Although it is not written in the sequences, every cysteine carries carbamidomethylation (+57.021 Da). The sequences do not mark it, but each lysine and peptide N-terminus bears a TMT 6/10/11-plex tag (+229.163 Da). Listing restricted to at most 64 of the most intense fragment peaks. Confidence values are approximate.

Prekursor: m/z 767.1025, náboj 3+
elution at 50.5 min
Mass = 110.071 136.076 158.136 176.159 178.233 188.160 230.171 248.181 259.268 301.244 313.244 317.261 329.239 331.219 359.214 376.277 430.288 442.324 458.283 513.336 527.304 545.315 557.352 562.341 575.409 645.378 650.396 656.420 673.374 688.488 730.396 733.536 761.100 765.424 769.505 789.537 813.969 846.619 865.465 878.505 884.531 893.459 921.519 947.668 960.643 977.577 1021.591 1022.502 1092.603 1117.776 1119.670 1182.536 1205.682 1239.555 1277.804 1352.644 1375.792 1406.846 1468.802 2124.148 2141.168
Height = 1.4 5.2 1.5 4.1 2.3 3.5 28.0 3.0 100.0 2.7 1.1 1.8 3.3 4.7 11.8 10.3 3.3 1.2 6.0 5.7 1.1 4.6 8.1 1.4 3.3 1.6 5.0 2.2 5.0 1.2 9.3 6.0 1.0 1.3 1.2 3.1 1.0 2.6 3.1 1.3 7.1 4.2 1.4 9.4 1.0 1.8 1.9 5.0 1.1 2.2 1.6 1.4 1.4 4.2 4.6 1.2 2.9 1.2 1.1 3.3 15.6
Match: EVSQGYECGITIKK
Chance of being right: 0.99
PTMs: only the fixed ones
Chemical formula: C93[13C]12H174N21[15N]3O30S
Calculated mass: 2298.2862 Da
Error: -0.2 ppm
Bonds covered: 13 of 13
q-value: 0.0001
Source protein: Translation initiation factor IF-2 (infB, P17889)
Residues: 682-695
Species: Bacillus subtilis
Order taken from the database: none
Fragment matches:
- 376.277: y1
- 733.536: y2
- 846.619: y3
- 947.668: y4
- 1117.776: y6
- 1277.804: y7
- 1406.846: y8
- 813.969: y10++
- 921.519: y12++
- 359.214: b1
- 458.283: b2
- 545.315: b3
- 673.374: b4
- 730.396: b5
- 893.459: b6
- 1022.502: b7
- 1182.536: b8
- 1239.555: b9
- 1352.644: b10
- 527.304: b3-H2O
- 331.219: a1
- 430.288: a2
- 645.378: a4
- 865.465: a6
- 761.100: prec-H2O+++
- 136.076: Imm-Y
- 230.171: cleaved tag
Probably co-isolated: VLDVLDHHK (2+), giving b2 442.324, y2 513.336, b3 557.352, y3 650.396, b4 656.420, y4 765.424, b5 769.505, y5 878.505, b6 884.531, y6 977.577, b7 1021.591, y7 1092.603, y8 1205.682

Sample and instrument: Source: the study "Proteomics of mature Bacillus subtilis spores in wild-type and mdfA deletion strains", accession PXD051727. The analysed material came from Bacillus subtilis PY79. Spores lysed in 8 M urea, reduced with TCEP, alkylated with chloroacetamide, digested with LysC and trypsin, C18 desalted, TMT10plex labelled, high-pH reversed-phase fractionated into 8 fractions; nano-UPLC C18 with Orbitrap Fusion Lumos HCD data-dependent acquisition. Sample details: strain: PY79; material: mature spores; extract: high pH reversed-phase peptide fraction; fraction: 4. The digest was prepared with trypsin.